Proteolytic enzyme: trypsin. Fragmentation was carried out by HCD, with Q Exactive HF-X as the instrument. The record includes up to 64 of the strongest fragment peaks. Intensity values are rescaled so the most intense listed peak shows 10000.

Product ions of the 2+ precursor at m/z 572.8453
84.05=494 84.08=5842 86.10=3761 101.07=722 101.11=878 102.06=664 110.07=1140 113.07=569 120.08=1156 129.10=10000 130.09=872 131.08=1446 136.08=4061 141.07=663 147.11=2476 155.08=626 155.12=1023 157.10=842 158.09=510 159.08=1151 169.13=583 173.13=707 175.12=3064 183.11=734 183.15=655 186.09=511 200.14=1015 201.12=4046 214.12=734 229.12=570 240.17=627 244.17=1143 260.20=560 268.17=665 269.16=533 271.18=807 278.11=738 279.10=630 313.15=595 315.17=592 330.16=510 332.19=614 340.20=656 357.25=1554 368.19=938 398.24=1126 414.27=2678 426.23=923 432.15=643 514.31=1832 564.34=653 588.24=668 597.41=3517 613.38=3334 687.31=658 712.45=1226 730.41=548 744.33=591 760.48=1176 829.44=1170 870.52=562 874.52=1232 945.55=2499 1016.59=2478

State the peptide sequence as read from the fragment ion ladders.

The precursor at m/z 572.8453 with charge 2+ has a neutral mass of 1143.676 Da.

y series, reading in from the C-terminus, initial value water plus a proton (19.018):
y1 175.12: +156.10 = R
y 597.41: +422.29 = a gap, left open
y 760.48: +163.07 = Y
y 874.52: +114.04 = N
y 945.55: +71.03 = A
y 1016.59: +71.04 = A
What remains between the final y ion and the whole peptide (MH+)? 128.09 = K

The b series is read from the N-terminus and starts from a proton (1.007):
b2 200.14: +199.13 = a gap, perhaps A + K
b3 271.18: +71.04 = A

The steps fix KAANY[422.29]R, where a mass stands for residues that they leave open.

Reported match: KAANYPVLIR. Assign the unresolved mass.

422.29 = PVLI (calculated 422.289)
The peptide's calculated mass is 1143.676 Da.

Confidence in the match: very high
Fragment matches:
  84.08 immonium K-NH3
  86.10 immonium L/I
  101.11 a1
  136.08 immonium Y
  158.09 y1-NH3
  175.12 y1
  183.11 b2-NH3
  200.14 b2
  271.18 b3
  368.19 b4-NH3
  597.41 y5
  760.48 y6
  874.52 y7
  945.55 y8
  1016.59 y9